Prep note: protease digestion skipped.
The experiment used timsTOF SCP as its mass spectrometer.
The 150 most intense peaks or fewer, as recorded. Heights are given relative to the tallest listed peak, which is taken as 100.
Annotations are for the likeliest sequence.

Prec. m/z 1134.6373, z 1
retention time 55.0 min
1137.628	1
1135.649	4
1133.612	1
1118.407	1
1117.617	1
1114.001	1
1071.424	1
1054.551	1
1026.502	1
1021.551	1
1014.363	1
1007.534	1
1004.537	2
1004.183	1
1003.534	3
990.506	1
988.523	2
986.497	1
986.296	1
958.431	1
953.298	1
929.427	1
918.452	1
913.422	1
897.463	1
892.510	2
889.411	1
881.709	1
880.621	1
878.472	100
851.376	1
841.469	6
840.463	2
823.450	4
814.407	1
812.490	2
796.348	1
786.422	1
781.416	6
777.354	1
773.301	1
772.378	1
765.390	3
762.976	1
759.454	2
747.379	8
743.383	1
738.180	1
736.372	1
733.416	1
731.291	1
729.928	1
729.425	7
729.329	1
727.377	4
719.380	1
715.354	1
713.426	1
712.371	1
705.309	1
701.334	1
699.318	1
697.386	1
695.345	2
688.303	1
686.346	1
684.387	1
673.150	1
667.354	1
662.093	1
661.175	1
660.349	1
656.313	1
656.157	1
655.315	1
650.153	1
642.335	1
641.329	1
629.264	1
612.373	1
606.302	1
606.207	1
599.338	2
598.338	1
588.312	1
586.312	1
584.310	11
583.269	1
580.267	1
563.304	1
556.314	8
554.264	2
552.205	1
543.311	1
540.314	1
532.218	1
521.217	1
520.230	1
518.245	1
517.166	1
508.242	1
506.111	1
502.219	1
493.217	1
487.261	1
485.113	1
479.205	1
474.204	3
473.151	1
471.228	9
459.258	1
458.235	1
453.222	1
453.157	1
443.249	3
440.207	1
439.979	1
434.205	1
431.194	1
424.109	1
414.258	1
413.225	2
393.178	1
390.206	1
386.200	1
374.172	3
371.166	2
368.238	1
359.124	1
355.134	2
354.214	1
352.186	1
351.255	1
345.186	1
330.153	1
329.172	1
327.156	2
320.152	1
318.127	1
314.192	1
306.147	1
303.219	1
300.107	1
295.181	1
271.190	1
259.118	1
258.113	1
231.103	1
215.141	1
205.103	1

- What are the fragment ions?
  y6 781.416; y7 878.472; b3 354.214; b5 598.338; b6 727.377; b7 840.463; b8 1003.534; y8-H2O 988.523; b7-NH3 823.450; b8-NH3 986.497; parent-NH3 1117.617; internal PFE 374.172; internal FEI 390.206; internal PPFE 471.228; internal PFEI 487.261; internal PPFEI 584.310; internal PPFEIY 747.379; b8 isotope 1004.537

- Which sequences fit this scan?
  KQPPFEIYL, probability 0.99

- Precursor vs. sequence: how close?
  Theoretical m/z = 1134.6194, thus error = +15.8 ppm.

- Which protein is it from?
  Interferon regulatory factor 6 (IRF6, O14896), residues 365 to 373.